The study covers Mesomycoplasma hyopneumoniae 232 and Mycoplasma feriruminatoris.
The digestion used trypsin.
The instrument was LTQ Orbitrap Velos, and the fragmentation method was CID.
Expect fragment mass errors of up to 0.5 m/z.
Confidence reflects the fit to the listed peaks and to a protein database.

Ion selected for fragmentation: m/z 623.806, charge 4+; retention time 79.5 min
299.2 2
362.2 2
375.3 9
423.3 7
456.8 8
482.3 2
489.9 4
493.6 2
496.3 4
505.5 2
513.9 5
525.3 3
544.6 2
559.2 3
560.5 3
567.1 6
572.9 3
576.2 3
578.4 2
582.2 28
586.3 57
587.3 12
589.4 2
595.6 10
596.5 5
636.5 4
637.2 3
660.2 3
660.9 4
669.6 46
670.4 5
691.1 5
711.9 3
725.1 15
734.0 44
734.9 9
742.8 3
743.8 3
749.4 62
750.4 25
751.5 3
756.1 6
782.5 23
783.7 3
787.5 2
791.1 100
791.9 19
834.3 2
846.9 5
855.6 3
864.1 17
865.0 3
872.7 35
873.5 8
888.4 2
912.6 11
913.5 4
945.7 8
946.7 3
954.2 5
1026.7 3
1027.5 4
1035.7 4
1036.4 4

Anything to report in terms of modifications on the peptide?
No reportable modification.

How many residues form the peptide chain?
Number of residues: 19.

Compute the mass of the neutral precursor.
In daltons, 2491.195, from (m/z − 1.00728) × 4.

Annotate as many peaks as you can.
791.1 = b13²⁺, 749.4 = y5, 586.3 = y4, 669.6 = b11²⁺, 734.0 = b12²⁺, 872.7 = b14²⁺, 582.2 = b14³⁺, 750.4 = y5 M+1, 725.1 = b12-H2O²⁺, 587.3 = y4 M+1, 912.6 = y6, 375.3 = y5²⁺, 456.8 = y6²⁺, 423.3 = y3, 913.5 = y6 M+1, 855.6 = b7, 482.3 = b4

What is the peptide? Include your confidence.
1. ERPVIIFHDTEENYYYYIK (prob. 0.99)

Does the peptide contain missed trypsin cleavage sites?
None were missed.